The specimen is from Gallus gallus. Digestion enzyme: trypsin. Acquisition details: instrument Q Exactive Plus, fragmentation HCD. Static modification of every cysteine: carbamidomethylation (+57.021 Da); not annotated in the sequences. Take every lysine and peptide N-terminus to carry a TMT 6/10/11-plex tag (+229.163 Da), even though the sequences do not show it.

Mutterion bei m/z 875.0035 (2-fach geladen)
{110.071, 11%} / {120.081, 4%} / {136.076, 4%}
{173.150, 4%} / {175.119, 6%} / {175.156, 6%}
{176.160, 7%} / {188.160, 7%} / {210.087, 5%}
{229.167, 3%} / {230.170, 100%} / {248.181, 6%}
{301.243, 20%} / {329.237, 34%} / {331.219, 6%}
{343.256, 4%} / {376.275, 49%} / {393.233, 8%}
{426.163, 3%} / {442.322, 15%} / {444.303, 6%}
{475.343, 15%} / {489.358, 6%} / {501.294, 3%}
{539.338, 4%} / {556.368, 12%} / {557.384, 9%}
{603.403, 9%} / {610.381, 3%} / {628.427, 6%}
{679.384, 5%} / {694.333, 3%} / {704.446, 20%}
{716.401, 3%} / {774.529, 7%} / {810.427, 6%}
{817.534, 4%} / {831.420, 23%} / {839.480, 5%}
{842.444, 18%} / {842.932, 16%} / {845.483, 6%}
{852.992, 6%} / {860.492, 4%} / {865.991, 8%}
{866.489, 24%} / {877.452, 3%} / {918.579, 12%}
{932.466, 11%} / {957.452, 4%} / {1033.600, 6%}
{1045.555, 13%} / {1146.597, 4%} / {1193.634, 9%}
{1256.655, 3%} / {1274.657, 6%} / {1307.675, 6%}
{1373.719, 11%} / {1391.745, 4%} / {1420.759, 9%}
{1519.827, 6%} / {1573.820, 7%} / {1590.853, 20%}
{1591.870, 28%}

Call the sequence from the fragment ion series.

Given a precursor m/z of 875.0035 and a charge of 2+, the neutral mass equals 1747.992 Da.

Here is the y series, read from the C-terminus and starting from water plus a proton (19.018):
y1 376.275: +357.257 = K(+229.16)
y2 475.343: +99.068 = V
y3 603.403: +128.060 = Q
y4 704.446: +101.043 = T
y5 817.534: +113.088 = L/I
y6 918.579: +101.045 = T
y7 1033.600: +115.021 = D
y8 1193.634: +160.034 = C(+57.02)
y9 1307.675: +114.041 = N
y10 1420.759: +113.084 = L/I
What remains between the final y ion and the whole peptide (MH+)? 328.24 = V with the terminal +229.16

In the b series, reading runs from the N-terminus and begins at a proton (1.007):
b1 329.237: +328.230 = V with the terminal +229.16
b2 442.322: +113.085 = L/I
b3 556.368: +114.046 = N
b4 716.401: +160.033 = C(+57.02)
b5 831.420: +115.019 = D
b6 932.466: +101.046 = T
b7 1045.555: +113.089 = L/I
b8 1146.597: +101.042 = T
b9 1274.657: +128.060 = Q
b10 1373.719: +99.062 = V
MH+ minus water minus the last b ion: 357.27 = K(+229.16)

Match: VLNCDTITQVK, calculated mass 1747.991 Da. Note that the steps do not separate L from I.

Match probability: 99%
Peak annotations: 230.170 intact tag, 301.243 a1, 329.237 b1, 376.275 y1, 442.322 b2, 475.343 y2, 539.338 b3-NH3, 556.368 b3, 603.403 y3, 704.446 y4, 716.401 b4, 817.534 y5, 831.420 b5, 865.991 parent-H2O 2+, 866.489 parent-NH3 2+, 918.579 y6, 932.466 b6, 1033.600 y7, 1045.555 b7, 1146.597 b8, 1193.634 y8, 1256.655 b9-H2O, 1274.657 b9, 1307.675 y9, 1373.719 b10, 1420.759 y10